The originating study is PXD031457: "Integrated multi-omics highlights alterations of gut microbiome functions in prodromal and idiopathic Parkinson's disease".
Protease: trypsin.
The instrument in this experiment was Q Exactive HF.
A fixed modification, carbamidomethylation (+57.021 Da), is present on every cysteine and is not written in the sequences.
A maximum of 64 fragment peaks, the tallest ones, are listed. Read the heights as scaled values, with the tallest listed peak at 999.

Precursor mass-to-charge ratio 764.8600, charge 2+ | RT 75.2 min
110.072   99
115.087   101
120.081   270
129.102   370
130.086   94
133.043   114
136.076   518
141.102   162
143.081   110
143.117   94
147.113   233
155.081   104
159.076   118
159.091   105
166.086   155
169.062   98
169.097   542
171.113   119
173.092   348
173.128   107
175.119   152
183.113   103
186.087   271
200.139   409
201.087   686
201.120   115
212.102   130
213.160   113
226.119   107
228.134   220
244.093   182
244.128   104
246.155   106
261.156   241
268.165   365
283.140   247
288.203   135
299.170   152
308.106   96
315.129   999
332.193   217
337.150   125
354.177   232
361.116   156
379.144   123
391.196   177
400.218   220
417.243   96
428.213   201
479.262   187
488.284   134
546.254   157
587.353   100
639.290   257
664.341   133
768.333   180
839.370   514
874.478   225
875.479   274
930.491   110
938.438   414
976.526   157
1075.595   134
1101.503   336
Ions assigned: [(147.113, "y1 +K"), (261.156, "y2 +N"), (332.193, "y3 +A"), (479.262, "y4 +F"), (639.290, "y5 +C"), (768.333, "y6 +E"), (839.370, "y7 +A"), (938.438, "y8 +V"), (1101.503, "y9 +Y"), (201.087, "b2 +AE"), (315.129, "b3 +N"), (428.213, "b4 +L"), (129.102, "y1-H2O"), (130.086, "y1-NH3"), (244.128, "y2-NH3"), (173.092, "a2"), (400.218, "a4"), (143.117, "int(VA-CO)"), (171.113, "int(VA)"), (186.087, "int(AN)"), (200.139, "int(NL-CO)"), (228.134, "int(NL)"), (244.093, "int(EN)"), (308.106, "int(CF)"), (361.116, "int(AEC)"), (379.144, "int(CFA)"), (391.196, "int(NLY)"), (120.081, "F immonium"), (133.043, "C(cam) immonium"), (136.076, "Y immonium")]
Candidate: AENLYVAECFANK
Confidence: 0.99
Other possibilities: none in contention
Modifications: only the fixed ones | Elemental formula: C67H101N17O22S | Error: +1.7 ppm | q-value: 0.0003 | Measured neutral mass: 1527.705 Da